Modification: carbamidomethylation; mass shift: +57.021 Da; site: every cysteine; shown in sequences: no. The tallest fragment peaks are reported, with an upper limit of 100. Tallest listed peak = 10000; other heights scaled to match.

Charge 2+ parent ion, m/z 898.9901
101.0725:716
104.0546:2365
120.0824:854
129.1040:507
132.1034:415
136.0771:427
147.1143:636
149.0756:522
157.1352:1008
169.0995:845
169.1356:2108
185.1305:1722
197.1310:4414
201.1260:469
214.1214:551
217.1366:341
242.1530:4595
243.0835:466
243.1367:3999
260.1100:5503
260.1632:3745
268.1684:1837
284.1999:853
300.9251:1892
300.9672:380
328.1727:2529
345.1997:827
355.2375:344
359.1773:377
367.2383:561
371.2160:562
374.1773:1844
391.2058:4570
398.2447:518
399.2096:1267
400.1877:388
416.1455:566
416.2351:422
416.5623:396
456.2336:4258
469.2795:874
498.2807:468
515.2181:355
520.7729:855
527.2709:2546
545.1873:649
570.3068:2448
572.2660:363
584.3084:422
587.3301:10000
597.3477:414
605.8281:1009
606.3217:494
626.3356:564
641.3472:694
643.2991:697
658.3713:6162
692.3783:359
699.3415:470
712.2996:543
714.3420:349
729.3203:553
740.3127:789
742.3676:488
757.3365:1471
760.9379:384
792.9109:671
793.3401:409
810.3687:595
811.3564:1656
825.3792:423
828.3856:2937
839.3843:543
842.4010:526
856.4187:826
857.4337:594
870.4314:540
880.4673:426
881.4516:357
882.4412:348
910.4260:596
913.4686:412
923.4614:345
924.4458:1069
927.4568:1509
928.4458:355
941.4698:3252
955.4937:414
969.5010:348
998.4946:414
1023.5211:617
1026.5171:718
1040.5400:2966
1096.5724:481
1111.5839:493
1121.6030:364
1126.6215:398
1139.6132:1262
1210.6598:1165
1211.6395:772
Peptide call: AIVNADDEIVVAPVMQL - almost certain
Elemental formula: C79H133N19O26S
Backbone bonds with an ion: 14 of 16
Observed mass: 1795.966 Da
Explained peaks:
ion	m/z
immonium Q	101.0725
immonium M	104.0546
y(1)	132.1034
a(2)	157.1352
internal-AP	169.0995
internal-PV-CO	169.1356
b(2)	185.1305
internal-PV	197.1310
internal-VN	214.1214
y(2)-H2O	242.1530
y(2)-NH3	243.1367
internal-MQ	260.1100
y(2)	260.1632
internal-VAP	268.1684
b(3)	284.1999
internal-PVM	328.1727
internal-VMQ	359.1773
internal-VVAP	367.2383
y(3)-NH3	374.1773
y(3)	391.2058
b(4)	398.2447
internal-APVM	399.2096
internal-VNAD	400.1877
internal-NADD	416.1455
internal-PVMQ	456.2336
b(5)	469.2795
y(5)-NH3	570.3068
b(6)	584.3084
y(5)	587.3301
y(6)-NH3	641.3472
y(6)	658.3713
b(7)	699.3415
b(8)-H2O	810.3687
b(8)-NH3	811.3564
b(8)	828.3856
a(9)	913.4686
b(9)-H2O	923.4614
b(9)-NH3	924.4458
b(9)	941.4698
b(10)-NH3	1023.5211
b(10)	1040.5400
b(11)-H2O	1121.6030
b(11)	1139.6132
b(12)	1210.6598

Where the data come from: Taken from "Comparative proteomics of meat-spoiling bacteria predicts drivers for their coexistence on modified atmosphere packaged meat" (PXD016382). Sample conditions: material: bacterial cells; medium: meat simulation medium; time: exponential growth phase. The peptides result from digestion with trypsin. MS instrument: Q Exactive HF-X | fragmentation: HCD.